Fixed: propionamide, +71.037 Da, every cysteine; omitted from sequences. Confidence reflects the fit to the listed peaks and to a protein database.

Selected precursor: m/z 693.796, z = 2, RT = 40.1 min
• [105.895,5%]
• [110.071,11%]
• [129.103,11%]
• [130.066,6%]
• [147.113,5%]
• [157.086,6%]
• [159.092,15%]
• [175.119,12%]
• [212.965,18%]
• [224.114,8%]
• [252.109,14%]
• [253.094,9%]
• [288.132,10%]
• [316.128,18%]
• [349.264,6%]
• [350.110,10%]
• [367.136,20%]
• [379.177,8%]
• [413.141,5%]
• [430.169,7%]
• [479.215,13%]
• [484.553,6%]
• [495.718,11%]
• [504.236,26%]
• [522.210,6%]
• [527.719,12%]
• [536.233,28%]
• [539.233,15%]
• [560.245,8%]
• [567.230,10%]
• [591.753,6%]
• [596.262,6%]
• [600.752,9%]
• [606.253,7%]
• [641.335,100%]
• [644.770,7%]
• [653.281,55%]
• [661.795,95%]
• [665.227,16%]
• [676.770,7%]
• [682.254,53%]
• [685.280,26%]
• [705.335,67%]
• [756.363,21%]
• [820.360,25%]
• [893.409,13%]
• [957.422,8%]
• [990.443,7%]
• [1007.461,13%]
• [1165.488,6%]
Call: WENHDPTQGM(+15.99)R
Probability correct: 99%
Modifications: oxidation on M10 | Bond coverage: 7 of 10 | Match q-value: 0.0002 | Protein match: Mitochondrial peptide methionine sulfoxide reductase (MSRA, P54149) | Location: 136-146 | Species: Bos taurus | Specificity: one end was not made by the enzyme
Fragment matches:
ion	m/z
y6-CH4SO	641.335
prec-CH4SO^2	661.795
y6	705.335
b5	682.254
y9^2	536.233
prec-NH3^2	685.280
y9-CH4SO^2	504.236
y7	820.360
y7-CH4SO	756.363
int(NHD)	367.136
b2	316.128
b5-NH3	665.227
immonium W	159.092
a4	539.233
int(NH)	252.109
y8^2	479.215
y9-CH4SO	1007.461
y1	175.119
y9-NH3^2	527.719
immonium H	110.071
a2	288.132
b4	567.230
int(HD)	253.094
y10^2	600.752
y3	379.177
y8	957.422
int(NH-CO)	224.114
b3	430.169
y10-H2O^2	591.753
b3-NH3	413.141

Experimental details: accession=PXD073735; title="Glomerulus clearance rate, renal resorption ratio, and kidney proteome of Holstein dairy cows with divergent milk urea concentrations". Taxonomy: Bos taurus. Recorded for this sample: strain: German Holstein; material: kidney cortex and medulla; medium: total mixed ration, 15% crude protein. The peptides result from digestion with trypsin. Note that the instrument was Q Exactive HF.